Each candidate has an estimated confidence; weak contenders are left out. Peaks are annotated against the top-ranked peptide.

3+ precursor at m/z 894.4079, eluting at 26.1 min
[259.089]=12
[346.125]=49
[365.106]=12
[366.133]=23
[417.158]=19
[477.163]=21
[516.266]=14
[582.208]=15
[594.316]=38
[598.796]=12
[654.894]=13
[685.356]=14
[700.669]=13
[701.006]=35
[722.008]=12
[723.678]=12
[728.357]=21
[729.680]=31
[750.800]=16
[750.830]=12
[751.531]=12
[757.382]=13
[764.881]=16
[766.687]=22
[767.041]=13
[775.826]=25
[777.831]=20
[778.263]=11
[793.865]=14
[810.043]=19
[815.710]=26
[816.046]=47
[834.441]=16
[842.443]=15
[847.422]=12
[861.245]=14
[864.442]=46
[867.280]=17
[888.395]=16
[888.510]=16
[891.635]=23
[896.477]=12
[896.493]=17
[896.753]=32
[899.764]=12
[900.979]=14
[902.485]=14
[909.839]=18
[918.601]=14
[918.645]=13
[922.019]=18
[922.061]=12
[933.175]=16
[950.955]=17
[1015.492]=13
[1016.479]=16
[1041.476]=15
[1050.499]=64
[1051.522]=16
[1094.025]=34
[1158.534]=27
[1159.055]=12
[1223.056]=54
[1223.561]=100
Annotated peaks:
| m/z | ion |
|---|---|
| 366.133 | y3 +EMS |
| 582.208 | y5 +SE |
| 516.266 | b9^2+ |
| 594.316 | b10^2+ +R |
| 864.442 | b15^2+ |
| 1050.499 | b19^2+ |
| 1094.025 | b20^2+ +S |
| 1158.534 | b21^2+ +E |
| 1223.056 | b22^2+ +E |
| 477.163 | y4-H2O |
| 888.395 | precursor-H2O^3+ |
| 346.125 | internal-SEE |
| 1223.561 | b22^2+ isotope |
Likeliest peptide: RSSEPEVFVRPQDSIGDEASEEMS
Reliability: very likely, 90%
Runners-up: none in contention
Precursor error: +3.6 ppm | Bonds covered: 7 of 23 | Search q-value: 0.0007 | Order not shown by the fragments: R1-V9, P11-I15, G16-A19, M23-S24

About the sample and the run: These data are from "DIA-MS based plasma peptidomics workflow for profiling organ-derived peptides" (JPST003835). Sample organism: Mus musculus. The analysis was done without digesting the sample with a protease. Which instrument? timsTOF HT.